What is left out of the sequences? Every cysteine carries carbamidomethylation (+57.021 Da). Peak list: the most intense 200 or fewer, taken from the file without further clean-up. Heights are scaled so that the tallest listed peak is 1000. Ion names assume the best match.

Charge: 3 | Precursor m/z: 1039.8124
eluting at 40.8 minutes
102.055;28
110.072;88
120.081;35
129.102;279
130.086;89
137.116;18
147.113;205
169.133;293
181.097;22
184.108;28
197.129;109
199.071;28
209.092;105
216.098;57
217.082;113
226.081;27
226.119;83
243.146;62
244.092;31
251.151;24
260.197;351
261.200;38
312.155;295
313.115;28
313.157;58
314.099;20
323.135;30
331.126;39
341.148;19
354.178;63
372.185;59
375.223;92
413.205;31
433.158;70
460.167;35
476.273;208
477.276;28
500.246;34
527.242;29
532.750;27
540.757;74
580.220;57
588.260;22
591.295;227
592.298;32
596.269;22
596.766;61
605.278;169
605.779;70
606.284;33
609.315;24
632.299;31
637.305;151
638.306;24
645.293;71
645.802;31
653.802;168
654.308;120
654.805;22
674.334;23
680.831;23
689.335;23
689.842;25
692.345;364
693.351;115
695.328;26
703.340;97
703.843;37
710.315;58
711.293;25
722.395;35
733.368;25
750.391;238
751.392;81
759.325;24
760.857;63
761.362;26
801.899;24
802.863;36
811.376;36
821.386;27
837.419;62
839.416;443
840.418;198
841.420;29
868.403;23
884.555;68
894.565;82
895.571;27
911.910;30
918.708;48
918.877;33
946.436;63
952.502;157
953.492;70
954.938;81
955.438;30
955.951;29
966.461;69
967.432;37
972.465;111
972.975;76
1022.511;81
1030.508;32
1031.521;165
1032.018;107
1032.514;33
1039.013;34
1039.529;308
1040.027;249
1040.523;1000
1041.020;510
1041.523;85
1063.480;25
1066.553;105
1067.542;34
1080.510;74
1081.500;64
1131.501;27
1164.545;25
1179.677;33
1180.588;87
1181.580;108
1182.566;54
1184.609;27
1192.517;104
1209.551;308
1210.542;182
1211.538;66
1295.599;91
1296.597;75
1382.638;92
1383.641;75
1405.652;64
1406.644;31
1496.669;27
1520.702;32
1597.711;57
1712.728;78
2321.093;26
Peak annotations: y1 (147.113) | y2 (260.197) | y3 (375.223) | y4 (476.273) | y5 (591.295) | y6 (692.345) | y7 (839.416) | y8 (952.502) | y9 (1066.553) | y10 (1180.588) | y11 (1295.599) | y12 (1382.638) | y13 (1496.669) | y14 (1597.711) | y15 (1712.728) | y17 2+ (954.938) | b2 (243.146) | b3 (372.185) | b4 (500.246) | b5 (637.305) | b6 (750.391) | b7 (837.419) | b8 (966.461) | b9 (1080.510) | b9 2+ (540.757) | b10 (1209.551) | b10 2+ (605.278) | b11 2+ (653.802) | b12 (1405.652) | b12 2+ (703.340) | b13 (1520.702) | b13 2+ (760.857) | b14 2+ (811.376) | b15 2+ (868.403) | b16 2+ (911.910) | y1-H2O (129.102) | y1-NH3 (130.086) | y6-H2O (674.334) | y17-NH3 2+ (946.436) | b2-NH3 (226.119) | b3-H2O (354.178) | b6-NH3 (733.368) | b9-NH3 (1063.480) | b10-NH3 (1192.517) | b10-H2O 2+ (596.269) | b10-NH3 2+ (596.766) | b11-NH3 2+ (645.293) | b14-NH3 2+ (802.863) | b20-NH3 2+ (1131.501) | a6 (722.395) | internal-PV-CO (169.133) | internal-PV (197.129) | internal-SE-H2O (199.071) | internal-TN (216.098) | internal-SE (217.082) | internal-EN-H2O (226.081) | internal-EN (244.092) | internal-HL (251.151) | internal-PVD (312.155) | internal-SEN-H2O (313.115) | internal-NEP-H2O (323.135) | internal-SEN (331.126) | internal-NEP (341.148) | internal-PVDT (413.205) | internal-TDTD (433.158) | internal-SENE (460.167) | internal-PVDTN (527.242) | imm. E (102.055) | imm. H (110.072) | imm. F (120.081) | y2 isotope (261.200) | internal-PVD isotope (313.157) | y4 isotope (477.276) | y5 isotope (592.298) | b10 2+ isotope (605.779) | b10 2+ 2nd isotope (606.284) | b5 isotope (638.306) | b11 2+ isotope (654.308) | b11 2+ 2nd isotope (654.805) | y6 isotope (693.351) | b12 2+ isotope (703.843) | b6 isotope (751.392) | b13 2+ isotope (761.362) | y7 isotope (840.418) | y7 2nd isotope (841.420) | y17 2+ isotope (955.438) | y11 isotope (1296.597) | y12 isotope (1383.641) | b12 isotope (1406.644)
Matches:
  NKEQHLSENEPVDTNSDNNLFTDTDLK | near certain
Theoretical neutral mass: 3116.4170 Da | Explained intensity: 64% | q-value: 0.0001 | Neutral mass: 3116.415 Da | Order not shown by the fragments: N1-K2

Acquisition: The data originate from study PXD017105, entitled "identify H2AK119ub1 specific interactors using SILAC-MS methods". Derived from Homo sapiens. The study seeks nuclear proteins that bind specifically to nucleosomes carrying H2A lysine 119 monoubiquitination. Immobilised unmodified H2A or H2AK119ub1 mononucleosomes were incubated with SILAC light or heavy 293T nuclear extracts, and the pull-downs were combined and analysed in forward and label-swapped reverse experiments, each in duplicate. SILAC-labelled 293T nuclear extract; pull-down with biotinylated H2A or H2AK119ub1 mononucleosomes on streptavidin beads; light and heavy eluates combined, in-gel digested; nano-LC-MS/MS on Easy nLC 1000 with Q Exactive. Conditions of this sample: strain: HEK293T; material: nuclear extract pull-down; extract: mononucleosome pull-down, in-gel digest; bait: H2AK119ub1 mononucleosome and unmodified H2A mononucleosome mixed. Protease for the digest: trypsin. Data were collected with HCD fragmentation on Q Exactive.